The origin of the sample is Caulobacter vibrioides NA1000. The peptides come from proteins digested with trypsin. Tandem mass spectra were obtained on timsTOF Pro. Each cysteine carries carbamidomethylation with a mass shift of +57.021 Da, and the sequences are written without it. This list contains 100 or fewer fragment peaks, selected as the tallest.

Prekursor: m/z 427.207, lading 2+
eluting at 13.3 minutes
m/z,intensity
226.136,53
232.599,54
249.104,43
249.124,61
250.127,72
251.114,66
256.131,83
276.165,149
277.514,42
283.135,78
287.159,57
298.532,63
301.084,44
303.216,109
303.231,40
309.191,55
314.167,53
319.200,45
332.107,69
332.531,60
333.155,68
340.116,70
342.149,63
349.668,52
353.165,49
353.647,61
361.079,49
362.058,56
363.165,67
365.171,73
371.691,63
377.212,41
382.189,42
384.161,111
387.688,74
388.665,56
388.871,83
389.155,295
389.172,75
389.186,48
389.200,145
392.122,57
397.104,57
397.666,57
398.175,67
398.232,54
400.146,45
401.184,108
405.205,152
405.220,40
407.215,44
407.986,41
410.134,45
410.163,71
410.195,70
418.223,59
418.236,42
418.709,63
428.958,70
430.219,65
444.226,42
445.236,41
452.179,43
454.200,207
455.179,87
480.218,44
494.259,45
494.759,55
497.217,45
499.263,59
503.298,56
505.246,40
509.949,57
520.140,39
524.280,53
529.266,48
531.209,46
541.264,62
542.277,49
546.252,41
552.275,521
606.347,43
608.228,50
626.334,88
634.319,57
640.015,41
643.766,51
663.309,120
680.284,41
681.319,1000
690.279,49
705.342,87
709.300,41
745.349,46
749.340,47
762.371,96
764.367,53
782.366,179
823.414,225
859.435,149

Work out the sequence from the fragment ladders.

Precursor: m/z 427.207; charge: 2+; neutral mass: 852.399 Da.

Take water plus a proton (19.018) as the start and read the y series from the C-terminus:
y2 276.165: +257.147 = possibly E + K, or R + T (order not shown)
y3 405.205: +129.040 = E
y4 552.275: +147.070 = F
y5 681.319: +129.044 = E
y6 782.366: +101.047 = T
The last y ion falls 71.04 short of MH+, which corresponds to A

Together the steps give ATEFE[257.147], with each open stretch written as its mass.

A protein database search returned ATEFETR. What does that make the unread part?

- TR: calculated 257.149, observed 257.147
The peptide's calculated mass is 852.398 Da.

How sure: very strong, 99%
Annotation:
y2	276.17
y3	405.21
y4	552.28
y5-H2O	663.31
y5	681.32
y6-H2O	764.37
y6	782.37